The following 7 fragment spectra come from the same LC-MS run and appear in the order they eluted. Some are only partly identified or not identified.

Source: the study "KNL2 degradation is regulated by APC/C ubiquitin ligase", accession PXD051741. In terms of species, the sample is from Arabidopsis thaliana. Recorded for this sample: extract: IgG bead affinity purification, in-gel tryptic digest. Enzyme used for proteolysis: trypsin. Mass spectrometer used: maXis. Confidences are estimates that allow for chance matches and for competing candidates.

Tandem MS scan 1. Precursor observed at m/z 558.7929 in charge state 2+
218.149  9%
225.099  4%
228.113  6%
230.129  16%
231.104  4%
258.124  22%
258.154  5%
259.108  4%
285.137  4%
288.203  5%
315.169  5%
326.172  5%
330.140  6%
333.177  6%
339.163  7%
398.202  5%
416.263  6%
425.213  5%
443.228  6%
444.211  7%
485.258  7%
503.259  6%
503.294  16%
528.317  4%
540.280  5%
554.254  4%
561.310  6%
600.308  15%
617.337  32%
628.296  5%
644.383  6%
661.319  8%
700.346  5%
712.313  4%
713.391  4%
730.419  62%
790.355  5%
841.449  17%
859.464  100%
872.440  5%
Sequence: AWELNSQIR
Certainty: 0.99
Mass error: -1.0 ppm
Bonds covered: 6 of 8
Peaks accounted for: y7 = 859.464, y6 = 730.419, y5 = 617.337, b2 = 258.124, y7-H2O = 841.449, y4 = 503.294, a2 = 230.129, y5-NH3 = 600.308, internal-ELNS = 444.211, internal-LNSQ = 443.228, internal-NSQ = 330.140, y3 = 416.263, y2 = 288.203, internal-LNS = 315.169, y6-NH3 = 713.391

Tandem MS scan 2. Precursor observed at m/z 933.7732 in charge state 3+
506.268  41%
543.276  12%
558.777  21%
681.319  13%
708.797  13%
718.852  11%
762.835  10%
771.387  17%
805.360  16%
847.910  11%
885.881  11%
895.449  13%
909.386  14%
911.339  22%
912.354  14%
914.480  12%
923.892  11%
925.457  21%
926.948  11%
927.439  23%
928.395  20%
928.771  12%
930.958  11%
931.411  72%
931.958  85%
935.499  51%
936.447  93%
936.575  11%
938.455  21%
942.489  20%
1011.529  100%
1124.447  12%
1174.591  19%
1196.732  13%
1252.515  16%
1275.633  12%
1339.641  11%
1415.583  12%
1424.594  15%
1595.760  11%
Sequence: SANM(ox)IGSSYPNSEAVTYPPMVANAPSK
Certainty: 0.60
Peaks accounted for: y10 = 1011.529, y10²⁺ = 506.268, y11 = 1174.591, y12 = 1275.633, y9 = 914.480

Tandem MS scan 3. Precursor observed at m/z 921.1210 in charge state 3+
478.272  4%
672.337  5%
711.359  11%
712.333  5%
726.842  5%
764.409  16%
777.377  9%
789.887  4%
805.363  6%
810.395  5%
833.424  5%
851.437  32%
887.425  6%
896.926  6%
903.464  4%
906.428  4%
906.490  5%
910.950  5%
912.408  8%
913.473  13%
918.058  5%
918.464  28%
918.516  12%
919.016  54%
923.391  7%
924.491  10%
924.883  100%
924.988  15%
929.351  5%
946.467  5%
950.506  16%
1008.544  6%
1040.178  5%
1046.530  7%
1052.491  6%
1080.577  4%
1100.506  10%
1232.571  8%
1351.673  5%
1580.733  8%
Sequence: IALPGQSNNINNQGMMQVSGTQFVGR
Certainty: 0.60
Peaks accounted for: y8 = 851.437, y9 = 950.506, y7 = 764.409, y23²⁺ = 1232.571, b10 = 1008.544, y8-H2O = 833.424, y4 = 478.272

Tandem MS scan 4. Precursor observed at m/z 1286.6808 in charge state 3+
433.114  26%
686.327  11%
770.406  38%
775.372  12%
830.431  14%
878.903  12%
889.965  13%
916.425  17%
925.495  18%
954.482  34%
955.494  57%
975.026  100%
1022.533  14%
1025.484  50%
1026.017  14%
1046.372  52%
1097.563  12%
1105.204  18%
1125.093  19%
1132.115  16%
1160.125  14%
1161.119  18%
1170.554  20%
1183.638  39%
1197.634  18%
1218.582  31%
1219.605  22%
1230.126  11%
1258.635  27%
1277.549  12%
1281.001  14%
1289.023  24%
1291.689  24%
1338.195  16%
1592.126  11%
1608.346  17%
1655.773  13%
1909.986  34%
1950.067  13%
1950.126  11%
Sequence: KEPSAAPVAASNPFAGIQLVPTTAPASTPVGTNAPLAESK
Certainty: 0.60
Peaks accounted for: b20²⁺ = 975.026, y20²⁺ = 955.494, y12 = 1183.638, y16²⁺ = 770.406, y20 = 1909.986, b19²⁺ = 925.495, b28²⁺ = 1338.195, precursor-NH3³⁺ = 1281.001, b24²⁺ = 1160.125

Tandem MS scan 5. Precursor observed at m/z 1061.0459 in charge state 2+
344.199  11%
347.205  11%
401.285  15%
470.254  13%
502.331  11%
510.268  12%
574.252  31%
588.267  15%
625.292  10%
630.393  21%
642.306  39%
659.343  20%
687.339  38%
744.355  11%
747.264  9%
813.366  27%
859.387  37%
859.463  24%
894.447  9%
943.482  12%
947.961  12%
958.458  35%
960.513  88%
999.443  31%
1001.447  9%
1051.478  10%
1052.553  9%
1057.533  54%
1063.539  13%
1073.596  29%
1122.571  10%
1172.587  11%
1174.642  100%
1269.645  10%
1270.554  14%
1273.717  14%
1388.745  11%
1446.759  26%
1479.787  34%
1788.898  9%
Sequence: LLNEGDPLFQEEILYATR
Certainty: 0.90
Mass error: -0.8 ppm
Bonds covered: 7 of 17
Peaks accounted for: b6 = 642.306, y12 = 1479.787, b4 = 470.254, y16²⁺ = 947.961, y4 = 510.268, y3 = 347.205, b6-NH3 = 625.292, y10 = 1269.645, y9 = 1122.571, precursor-NH3²⁺ = 1052.553

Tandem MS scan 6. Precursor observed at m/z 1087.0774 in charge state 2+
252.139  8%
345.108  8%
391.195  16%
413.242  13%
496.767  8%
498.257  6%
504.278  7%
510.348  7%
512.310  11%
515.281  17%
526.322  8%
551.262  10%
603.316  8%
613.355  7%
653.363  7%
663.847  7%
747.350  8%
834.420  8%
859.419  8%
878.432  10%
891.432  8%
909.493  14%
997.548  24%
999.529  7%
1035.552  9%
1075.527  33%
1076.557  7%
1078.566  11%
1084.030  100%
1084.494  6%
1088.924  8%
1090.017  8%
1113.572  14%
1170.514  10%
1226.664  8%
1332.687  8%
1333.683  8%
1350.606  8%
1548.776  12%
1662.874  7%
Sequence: VDALLLTDSNALLC(cam)GILTDR
Certainty: 0.90
Mass error: -2.7 ppm
Bonds covered: 8 of 19
Peaks accounted for: y3 = 391.195, b11 = 1113.572, y14 = 1548.776, precursor-NH3²⁺ = 1078.566, b5 = 512.310, y12 M+1 = 1333.683, y12 = 1332.687, b12 = 1226.664, y7 = 834.420, y4 = 504.278

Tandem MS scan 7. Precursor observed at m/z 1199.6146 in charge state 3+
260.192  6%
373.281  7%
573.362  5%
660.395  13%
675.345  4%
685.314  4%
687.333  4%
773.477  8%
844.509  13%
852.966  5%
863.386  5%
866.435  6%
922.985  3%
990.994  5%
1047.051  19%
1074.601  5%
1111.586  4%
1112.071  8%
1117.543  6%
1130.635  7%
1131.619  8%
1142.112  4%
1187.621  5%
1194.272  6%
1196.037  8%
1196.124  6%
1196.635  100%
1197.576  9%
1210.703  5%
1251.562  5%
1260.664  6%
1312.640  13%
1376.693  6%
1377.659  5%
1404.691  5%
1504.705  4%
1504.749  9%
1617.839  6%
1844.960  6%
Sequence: TLSVLTHLTEIYMSYLNLEDEGTEALSEALLK
Certainty: 0.90
Mass error: +0.0 ppm
Bonds covered: 15 of 31
Peaks accounted for: b18²⁺ = 1047.051, y6 = 660.395, b23²⁺ = 1312.640, y8 = 844.509, y14 = 1504.749, y11 = 1131.619, y7 = 773.477, y3 = 373.281, y16²⁺ = 866.435, y15 = 1617.839, y17 = 1844.960, y12 = 1260.664, y2 = 260.192, y5 = 573.362, y10 = 1074.601, b19²⁺ = 1111.586, y17²⁺ = 922.985